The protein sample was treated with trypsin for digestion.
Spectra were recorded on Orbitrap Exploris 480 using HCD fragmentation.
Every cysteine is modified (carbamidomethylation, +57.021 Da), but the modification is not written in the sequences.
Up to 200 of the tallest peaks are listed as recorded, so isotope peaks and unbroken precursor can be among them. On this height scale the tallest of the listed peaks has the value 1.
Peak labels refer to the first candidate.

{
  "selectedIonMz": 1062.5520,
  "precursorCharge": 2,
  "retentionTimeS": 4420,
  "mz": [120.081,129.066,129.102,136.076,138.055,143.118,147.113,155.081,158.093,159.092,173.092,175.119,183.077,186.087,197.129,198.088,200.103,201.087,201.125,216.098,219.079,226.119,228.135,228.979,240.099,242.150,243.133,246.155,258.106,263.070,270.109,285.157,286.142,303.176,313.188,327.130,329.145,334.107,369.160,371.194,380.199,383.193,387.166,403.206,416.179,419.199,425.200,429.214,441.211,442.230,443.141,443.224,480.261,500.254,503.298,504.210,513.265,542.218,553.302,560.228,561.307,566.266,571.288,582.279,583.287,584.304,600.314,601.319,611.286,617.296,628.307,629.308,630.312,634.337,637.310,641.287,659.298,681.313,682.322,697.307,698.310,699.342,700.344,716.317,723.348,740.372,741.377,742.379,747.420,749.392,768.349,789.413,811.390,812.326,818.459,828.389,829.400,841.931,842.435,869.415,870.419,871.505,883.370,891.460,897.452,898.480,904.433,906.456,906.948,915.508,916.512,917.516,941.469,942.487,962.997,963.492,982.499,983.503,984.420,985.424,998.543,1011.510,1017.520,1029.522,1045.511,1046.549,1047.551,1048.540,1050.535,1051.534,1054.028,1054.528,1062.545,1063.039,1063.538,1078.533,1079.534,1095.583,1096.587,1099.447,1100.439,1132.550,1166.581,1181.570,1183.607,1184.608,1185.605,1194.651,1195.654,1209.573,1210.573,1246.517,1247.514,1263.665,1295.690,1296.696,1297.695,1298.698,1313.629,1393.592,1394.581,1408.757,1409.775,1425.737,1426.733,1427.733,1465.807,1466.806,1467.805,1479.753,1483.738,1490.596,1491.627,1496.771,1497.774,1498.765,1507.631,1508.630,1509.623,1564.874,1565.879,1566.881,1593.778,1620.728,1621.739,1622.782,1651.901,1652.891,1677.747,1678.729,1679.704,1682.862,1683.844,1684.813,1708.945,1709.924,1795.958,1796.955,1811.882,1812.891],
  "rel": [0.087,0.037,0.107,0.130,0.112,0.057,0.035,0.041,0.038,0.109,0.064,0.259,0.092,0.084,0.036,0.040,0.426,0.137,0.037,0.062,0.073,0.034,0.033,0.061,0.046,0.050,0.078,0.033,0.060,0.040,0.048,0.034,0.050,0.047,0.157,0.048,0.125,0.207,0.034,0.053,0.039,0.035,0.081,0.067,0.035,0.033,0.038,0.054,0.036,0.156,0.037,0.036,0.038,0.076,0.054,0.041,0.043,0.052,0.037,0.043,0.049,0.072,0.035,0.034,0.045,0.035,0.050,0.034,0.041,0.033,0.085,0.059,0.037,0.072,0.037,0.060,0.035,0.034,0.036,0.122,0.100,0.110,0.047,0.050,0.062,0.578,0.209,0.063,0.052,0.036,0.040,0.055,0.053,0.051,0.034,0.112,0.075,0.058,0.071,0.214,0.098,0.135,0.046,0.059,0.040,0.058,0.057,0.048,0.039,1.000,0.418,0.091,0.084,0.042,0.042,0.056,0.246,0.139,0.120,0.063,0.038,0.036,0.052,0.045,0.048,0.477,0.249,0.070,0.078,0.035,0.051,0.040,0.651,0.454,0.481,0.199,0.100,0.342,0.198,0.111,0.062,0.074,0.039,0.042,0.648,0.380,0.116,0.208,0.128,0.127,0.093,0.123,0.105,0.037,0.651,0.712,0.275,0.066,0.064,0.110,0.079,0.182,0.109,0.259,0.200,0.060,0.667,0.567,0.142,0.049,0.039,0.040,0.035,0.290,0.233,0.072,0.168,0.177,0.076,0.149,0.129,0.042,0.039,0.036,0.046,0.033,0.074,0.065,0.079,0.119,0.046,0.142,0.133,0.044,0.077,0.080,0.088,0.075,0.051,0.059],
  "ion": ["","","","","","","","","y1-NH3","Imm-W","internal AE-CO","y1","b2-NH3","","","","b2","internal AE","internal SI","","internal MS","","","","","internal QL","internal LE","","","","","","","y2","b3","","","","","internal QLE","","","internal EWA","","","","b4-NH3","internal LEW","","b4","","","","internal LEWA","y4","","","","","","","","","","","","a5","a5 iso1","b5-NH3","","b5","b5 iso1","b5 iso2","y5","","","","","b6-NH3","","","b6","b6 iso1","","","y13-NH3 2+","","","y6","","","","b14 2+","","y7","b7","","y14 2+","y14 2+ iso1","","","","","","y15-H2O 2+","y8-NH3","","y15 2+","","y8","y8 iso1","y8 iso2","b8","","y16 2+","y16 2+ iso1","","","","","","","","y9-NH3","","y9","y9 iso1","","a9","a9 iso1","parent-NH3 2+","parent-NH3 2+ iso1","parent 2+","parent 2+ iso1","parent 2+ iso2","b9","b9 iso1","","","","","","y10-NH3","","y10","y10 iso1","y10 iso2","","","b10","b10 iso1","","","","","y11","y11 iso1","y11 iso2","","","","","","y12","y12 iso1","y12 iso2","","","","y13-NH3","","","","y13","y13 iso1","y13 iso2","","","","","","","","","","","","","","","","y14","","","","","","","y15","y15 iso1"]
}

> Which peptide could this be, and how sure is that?
AQLEWAELHMPALMSIQR
ID confidence: high
Competing matches: none